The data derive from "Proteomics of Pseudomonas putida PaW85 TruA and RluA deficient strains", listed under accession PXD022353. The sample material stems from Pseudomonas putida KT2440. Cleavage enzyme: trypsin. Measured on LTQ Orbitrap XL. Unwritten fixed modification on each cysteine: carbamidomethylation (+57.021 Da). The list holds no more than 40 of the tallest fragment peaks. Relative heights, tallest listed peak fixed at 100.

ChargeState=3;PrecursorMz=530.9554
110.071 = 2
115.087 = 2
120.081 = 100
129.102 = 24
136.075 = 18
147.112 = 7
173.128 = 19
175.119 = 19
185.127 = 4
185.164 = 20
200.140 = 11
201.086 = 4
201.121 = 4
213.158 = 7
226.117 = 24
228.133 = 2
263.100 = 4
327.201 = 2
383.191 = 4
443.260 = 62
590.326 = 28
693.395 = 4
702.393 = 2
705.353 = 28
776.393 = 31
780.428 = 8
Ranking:
#1 VLNIDFLADFPQAK - very high, 99%
Chemical formula: C75H115N17O21 | Calculated mass: 1589.8453 Da | Precursor mass error: -0.6 ppm | Cleavages seen: 7 of 13 | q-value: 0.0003 | Source protein: Glutathione S-transferase (PP_0183, Q88RE7) | Order taken from the database: V1-L2, I4-L7, P11-A13
Ions assigned: 120.081 is imm F, 129.102 is y1-H2O, 147.112 is y1, 185.127 is int. LA, 185.164 is a2, 200.140 is y2-H2O, 201.121 is y2-NH3, 213.158 is b2, 226.117 is int. PQ, 228.133 is int. LN, 263.100 is int. DF, 327.201 is b3, 443.260 is y4, 590.326 is y5, 705.353 is y6, 776.393 is y7